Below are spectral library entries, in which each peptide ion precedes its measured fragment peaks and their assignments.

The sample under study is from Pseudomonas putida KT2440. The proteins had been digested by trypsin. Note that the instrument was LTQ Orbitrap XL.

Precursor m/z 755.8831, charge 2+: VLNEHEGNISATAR
110.072	0.205 <immonium H>;
129.102	0.085;
175.119	0.093 <y1+>;
185.166	0.185 <a2+>;
505.277	0.235 <y5+>;
528.262	0.884 <y10++>;
528.772	0.335;
565.303	0.086;
593.297	0.473 <b5+>;
649.807	0.744 <y12++>;
706.344	0.751 <y13++>;
711.839	0.237;
722.350	0.171 <b6+>;
746.874	0.349 <precursor-H2O++>;
747.368	0.649 <precursor-NH3++>;
747.859	0.086;
789.418	0.975 <y8+>;
790.433	0.087;
918.462	1.000 <y9+>;
1055.522	0.691 <y10+>;
1298.617	0.082 <y12+>
Posterior probability: 99%